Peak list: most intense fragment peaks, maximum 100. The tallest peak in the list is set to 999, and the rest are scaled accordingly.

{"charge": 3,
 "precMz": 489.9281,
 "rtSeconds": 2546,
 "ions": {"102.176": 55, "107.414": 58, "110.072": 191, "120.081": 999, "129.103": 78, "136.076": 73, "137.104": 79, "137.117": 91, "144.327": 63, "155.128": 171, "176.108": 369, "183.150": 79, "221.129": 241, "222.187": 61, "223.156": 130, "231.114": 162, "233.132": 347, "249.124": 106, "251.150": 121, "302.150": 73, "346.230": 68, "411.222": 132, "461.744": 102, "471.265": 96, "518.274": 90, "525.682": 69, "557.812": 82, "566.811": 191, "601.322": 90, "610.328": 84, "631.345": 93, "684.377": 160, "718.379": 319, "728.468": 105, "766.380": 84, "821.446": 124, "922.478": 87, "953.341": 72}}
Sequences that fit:
- FTSPLTHNVSGTAK(+8), 99%
Modified residues: a heavy SILAC label on K14
Elemental formula: C58[13C]6H102N16[15N]2O21
Share of listed intensity explained: 57%
Bond coverage: 7 of 13
Protein: GDP-fucose transporter 1 (SLC35C1, Q96A29)
Residues whose order the peaks leave open: F1-T2, P4-L5, N8-V9, S10-A13
Labelled peaks:
y1	155.128
y5	471.265
y7	684.377
y8	821.446
y8^2	411.222
y9	922.478
y9^2	461.744
y11^2	566.811
y12^2	610.328
b2	249.124
y1-H2O	137.117
y11-H2O^2	557.812
y12-H2O^2	601.322
b2-H2O	231.114
b7-H2O	766.380
a2	221.129
immonium H	110.072
immonium F	120.081

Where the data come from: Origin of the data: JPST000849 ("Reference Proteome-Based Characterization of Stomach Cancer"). The sample was sourced from Homo sapiens. Conditions of this sample: strain: MKN-45; material: cells; health: stomach cancer; fraction: fraction 7. The proteins were cleaved with trypsin. Fragmentation: HCD; instrument: Q Exactive.